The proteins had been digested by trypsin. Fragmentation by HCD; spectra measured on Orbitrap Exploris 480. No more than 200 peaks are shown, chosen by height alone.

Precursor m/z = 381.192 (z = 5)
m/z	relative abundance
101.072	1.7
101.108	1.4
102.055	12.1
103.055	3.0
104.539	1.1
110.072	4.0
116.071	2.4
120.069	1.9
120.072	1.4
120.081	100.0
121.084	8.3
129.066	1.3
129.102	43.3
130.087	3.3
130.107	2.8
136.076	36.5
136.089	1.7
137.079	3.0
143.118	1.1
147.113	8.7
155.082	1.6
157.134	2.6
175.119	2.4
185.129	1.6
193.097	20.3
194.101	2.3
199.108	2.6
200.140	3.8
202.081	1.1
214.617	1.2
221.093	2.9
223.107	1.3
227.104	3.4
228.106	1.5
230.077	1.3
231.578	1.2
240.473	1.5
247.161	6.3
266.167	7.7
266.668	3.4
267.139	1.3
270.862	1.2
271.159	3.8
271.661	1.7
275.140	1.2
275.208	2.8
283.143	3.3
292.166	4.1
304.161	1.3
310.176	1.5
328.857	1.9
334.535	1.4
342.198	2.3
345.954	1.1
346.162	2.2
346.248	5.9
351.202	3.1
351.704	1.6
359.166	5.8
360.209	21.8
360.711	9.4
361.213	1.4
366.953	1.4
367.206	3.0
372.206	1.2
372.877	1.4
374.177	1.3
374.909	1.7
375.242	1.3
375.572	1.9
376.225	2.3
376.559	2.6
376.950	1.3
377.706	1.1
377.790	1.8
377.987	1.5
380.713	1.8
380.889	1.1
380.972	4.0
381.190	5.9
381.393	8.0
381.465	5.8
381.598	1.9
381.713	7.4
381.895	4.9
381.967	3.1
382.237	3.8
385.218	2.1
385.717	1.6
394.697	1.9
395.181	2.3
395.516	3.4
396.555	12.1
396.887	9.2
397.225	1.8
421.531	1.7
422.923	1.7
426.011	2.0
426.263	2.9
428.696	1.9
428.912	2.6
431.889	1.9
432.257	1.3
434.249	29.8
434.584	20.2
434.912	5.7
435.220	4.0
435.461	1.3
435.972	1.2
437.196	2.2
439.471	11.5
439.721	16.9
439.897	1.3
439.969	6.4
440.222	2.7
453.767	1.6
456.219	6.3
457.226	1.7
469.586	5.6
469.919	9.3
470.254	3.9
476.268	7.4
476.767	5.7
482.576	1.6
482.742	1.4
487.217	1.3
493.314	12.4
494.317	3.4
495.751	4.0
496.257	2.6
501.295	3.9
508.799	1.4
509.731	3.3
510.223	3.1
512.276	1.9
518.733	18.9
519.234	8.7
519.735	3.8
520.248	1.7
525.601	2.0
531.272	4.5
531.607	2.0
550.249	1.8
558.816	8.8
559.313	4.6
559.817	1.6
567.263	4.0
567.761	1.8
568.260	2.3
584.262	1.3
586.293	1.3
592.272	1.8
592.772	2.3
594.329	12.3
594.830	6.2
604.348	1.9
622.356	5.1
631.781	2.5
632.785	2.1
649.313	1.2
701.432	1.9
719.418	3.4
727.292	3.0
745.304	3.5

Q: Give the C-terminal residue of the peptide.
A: Lysine, i.e. K.

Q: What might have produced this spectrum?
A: FYKEEEKNDPEFAKK (99%)

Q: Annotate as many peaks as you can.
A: 101.108 -> immonium K, 102.055 -> immonium E, 120.081 -> immonium F, 121.084 -> immonium F M+1, 129.102 -> y1-H2O, 130.087 -> y1-NH3, 130.107 -> y1-H2O M+1, 136.076 -> immonium Y, 137.079 -> immonium Y M+1, 147.113 -> y1, 240.473 -> y6^3, 247.161 -> y4^2, 275.208 -> y2, 283.143 -> a2, 346.248 -> y3, 351.202 -> y6-H2O^2, 351.704 -> y6-H2O^2 M+1, 360.209 -> y6^2, 360.711 -> y6^2 M+1, 361.213 -> y6^2 M+2, 377.790 -> p-NH3^5, 377.987 -> p-NH3^5 M+1, 381.190 -> p^5, 381.393 -> p^5 M+1, 381.598 -> p^5 M+2, 395.181 -> b9^3, 487.217 -> internal EKND, 493.314 -> y4, 494.317 -> y4 M+1, 531.272 -> y13^3, 531.607 -> y13^3 M+1, 550.249 -> internal YKEE, 592.272 -> b9^2, 592.772 -> b9^2 M+1, 604.348 -> y5-H2O, 622.356 -> y5, 719.418 -> y6

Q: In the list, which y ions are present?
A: y1, y2, y3, y4, y5, y6 and y13.